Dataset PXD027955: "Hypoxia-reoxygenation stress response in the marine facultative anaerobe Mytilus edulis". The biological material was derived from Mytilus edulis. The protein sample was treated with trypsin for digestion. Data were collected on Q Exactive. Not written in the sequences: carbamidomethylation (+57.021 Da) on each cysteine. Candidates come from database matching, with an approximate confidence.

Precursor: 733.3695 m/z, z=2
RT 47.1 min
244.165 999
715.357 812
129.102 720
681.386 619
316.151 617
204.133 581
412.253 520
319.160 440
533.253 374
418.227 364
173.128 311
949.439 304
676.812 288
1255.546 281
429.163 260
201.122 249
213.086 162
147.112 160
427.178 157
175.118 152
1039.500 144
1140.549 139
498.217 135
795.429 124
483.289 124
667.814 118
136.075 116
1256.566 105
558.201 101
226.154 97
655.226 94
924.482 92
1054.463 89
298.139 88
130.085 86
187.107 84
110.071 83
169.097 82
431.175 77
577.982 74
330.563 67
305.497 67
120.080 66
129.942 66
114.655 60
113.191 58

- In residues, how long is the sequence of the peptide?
  Residues: 14.

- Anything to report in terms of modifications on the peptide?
  None to report.

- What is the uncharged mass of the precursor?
  Using (m/z − 1.00728) × 2, the mass is 1464.724 Da.

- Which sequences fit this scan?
  IPDTDENPTAPAPK
Reliability: highly likely

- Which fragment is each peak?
  244.165 is y2; 129.102 is y1-H2O; 681.386 is y7; 412.253 is y4; 676.812 is y13++; 429.163 is int. PDTD; 147.112 is y1; 1039.500 is y10; 1140.549 is y11; 795.429 is y8; 483.289 is y5; 667.814 is y13-H2O++; 558.201 is int. PDTDE; 226.154 is y2-H2O; 924.482 is y9; 1054.463 is b10; 130.085 is y1-NH3

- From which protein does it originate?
  V-type proton ATPase subunit a (MEDL_43983, A0A8S3TBN6), residues 80 to 93.

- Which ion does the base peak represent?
  The peak at m/z 244.165 is y2: the last 2 residues (PK), charge 1+.